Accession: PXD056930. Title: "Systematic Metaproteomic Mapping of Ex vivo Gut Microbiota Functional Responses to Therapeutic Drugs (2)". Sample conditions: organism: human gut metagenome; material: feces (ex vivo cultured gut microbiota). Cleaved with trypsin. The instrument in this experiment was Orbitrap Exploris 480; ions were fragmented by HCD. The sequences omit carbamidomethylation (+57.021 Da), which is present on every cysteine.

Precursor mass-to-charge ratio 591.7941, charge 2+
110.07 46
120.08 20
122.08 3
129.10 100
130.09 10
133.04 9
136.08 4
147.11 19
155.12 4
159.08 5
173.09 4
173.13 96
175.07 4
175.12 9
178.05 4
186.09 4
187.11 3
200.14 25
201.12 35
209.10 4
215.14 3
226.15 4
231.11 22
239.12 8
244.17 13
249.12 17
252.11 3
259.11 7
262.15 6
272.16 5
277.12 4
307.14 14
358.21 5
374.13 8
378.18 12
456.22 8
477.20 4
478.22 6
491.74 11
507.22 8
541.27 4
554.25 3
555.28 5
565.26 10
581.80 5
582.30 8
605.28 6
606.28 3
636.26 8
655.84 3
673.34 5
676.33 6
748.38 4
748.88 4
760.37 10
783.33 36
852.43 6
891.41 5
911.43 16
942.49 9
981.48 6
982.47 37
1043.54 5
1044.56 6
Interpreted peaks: 129.10 y1-H2O; 173.13 a2; 982.47 y8; 783.33 y6; 201.12 b2; 200.14 internal AK; 120.08 Imm-F; 147.11 y1; 249.12 internal FE-CO; 911.43 y7; 307.14 y2; 244.17 a3; 378.18 y3; 491.74 y8^2; 130.09 y1-NH3; 133.04 Imm-C(cam); 456.22 y7^2; 636.26 y5; 507.22 y4; 259.11 internal FE-H2O; 272.16 b3; 277.12 internal FE; 541.27 y9^2
Likeliest peptide: TVAKFEEACK, very strong
Precursor mass error: -1.2 ppm
Explained intensity: 65%
Order not fixed by the main ion series: none